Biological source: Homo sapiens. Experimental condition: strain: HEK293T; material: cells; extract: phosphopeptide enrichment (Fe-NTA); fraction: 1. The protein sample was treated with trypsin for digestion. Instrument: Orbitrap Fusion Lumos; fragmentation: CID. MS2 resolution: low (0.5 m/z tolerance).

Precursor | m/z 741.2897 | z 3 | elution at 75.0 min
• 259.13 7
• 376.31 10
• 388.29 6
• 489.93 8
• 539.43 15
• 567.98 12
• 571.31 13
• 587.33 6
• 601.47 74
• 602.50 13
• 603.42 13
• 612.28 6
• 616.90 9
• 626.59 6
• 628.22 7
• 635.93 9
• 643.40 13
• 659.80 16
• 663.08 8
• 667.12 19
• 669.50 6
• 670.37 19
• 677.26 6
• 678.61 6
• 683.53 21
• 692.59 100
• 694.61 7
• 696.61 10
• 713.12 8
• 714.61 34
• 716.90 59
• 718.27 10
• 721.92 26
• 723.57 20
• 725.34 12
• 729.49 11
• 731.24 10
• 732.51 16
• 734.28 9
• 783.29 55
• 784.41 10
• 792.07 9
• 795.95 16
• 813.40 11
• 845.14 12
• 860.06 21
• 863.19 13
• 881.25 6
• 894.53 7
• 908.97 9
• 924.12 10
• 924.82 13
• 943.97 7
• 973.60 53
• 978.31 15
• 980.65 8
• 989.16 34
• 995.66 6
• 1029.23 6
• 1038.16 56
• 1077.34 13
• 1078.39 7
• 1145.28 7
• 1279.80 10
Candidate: (tmt)-EMLMEDVGS(ph)EEEQEEE
How sure: probable
Chemical formula: C83[13C]4H138N18[15N]O42PS2
Precursor error: -2.6 ppm
Share of listed intensity explained: 33%
Backbone bonds with an ion: 11 of 15
From protein: Nuclear ubiquitous casein and cyclin-dependent kinase substrate 1 (NUCKS1, Q9H1E3)
Location: 105-120
Taxon: Homo sapiens
Residues the ladder does not order: E1-L3, S9-E10, E12-Q13
Fragment matches: 259.13 -> y2-H2O, 567.98 -> b8 2+, 603.42 -> b3, 663.08 -> y5, 667.12 -> b10-H3PO4 2+, 731.24 -> b11-H3PO4 2+, 734.28 -> b4, 792.07 -> y6, 795.95 -> b12-H3PO4 2+, 845.14 -> b12 2+ or b5-H2O, 860.06 -> b13-H3PO4 2+, 863.19 -> b5, 908.97 -> b13 2+, 924.82 -> b14-H3PO4 2+, 973.60 -> b14 2+, 978.31 -> b6, 989.16 -> b15-H3PO4 2+, 1038.16 -> b15 2+, 1077.34 -> b7, 1078.39 -> b7 isotope, 1145.28 -> y9